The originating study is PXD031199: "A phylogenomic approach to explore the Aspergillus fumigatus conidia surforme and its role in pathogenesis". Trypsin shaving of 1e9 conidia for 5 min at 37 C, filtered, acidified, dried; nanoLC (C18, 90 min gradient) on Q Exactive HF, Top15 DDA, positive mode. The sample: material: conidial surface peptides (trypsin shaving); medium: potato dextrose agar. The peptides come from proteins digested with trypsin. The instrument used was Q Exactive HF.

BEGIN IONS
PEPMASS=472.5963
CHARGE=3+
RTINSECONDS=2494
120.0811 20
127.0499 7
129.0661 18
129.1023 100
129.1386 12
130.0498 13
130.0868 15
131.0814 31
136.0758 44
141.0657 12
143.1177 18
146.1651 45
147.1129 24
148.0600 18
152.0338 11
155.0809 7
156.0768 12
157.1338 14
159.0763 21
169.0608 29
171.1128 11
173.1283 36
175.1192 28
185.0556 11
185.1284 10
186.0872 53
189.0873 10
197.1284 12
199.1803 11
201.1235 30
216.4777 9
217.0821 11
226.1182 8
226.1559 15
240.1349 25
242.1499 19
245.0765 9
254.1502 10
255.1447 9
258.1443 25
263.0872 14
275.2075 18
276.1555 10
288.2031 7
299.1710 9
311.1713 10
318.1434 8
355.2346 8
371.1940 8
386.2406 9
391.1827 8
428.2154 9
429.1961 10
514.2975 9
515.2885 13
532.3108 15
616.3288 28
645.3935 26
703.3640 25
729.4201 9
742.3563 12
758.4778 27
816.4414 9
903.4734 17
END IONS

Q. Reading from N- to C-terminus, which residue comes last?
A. Residue: lysine (K).

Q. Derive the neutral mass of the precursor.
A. The calculation (m/z − 1.00728) × 3 returns 1414.767 Da.

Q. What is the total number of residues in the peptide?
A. Residues: 14.

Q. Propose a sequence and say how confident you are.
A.
- SAIAGLSISPKDEK	firm, 99%

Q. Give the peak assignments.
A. 129.1023 y1-H2O; 130.0868 y1-NH3; 131.0814 a2; 141.0657 b2-H2O; 147.1129 y1; 159.0763 b2; 242.1499 IAG internal; 254.1502 b3-H2O; 258.1443 y2-H2O; 276.1555 y2; 355.2346 IAGL internal; 391.1827 y3; 428.2154 SPKD internal; 616.3288 y5; 703.3640 y6; 816.4414 y7; 903.4734 y8

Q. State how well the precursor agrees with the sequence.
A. By calculation the m/z is 472.5962, which means an error of +0.2 ppm.